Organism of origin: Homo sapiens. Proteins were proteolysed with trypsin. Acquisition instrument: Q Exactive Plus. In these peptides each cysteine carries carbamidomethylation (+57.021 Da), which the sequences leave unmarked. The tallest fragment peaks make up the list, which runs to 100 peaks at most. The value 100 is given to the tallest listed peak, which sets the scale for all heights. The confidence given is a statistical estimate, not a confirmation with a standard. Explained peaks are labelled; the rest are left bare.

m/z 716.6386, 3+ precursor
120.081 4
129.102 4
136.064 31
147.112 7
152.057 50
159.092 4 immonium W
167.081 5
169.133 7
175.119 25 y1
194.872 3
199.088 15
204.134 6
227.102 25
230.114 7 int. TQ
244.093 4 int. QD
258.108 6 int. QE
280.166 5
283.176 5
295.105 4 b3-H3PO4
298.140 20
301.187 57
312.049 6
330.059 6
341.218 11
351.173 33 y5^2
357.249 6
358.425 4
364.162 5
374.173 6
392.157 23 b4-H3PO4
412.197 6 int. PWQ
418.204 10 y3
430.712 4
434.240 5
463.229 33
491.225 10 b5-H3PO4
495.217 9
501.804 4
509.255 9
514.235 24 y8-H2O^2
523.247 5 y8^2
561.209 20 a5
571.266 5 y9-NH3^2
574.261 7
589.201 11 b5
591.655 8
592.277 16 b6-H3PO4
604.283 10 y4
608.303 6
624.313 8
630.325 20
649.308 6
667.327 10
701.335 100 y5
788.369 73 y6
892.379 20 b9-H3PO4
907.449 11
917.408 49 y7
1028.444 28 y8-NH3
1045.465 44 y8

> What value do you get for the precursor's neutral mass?
From (m/z − 1.00728) × 3 we get 2146.894 Da.

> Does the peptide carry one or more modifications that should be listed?
Yes, it carries cyclisation to pyroglutamate on the N-terminus and phosphorylation on S3.

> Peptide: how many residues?
The peptide has 18 residues.

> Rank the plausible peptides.
  [Gln->pyro-Glu]-QNS[Phospho]PVTQDGIQESPWQDR - 95%

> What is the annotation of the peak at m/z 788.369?
You are looking at y6 at m/z 788.369, which corresponds to the last 6 residues (SPWQDR), charge 1+.

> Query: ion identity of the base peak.
The ion y5 accounts for m/z 701.335: the last 5 residues (PWQDR), charge 1+.

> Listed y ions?
y1, y3, y4, y5, y6, y7 and y8.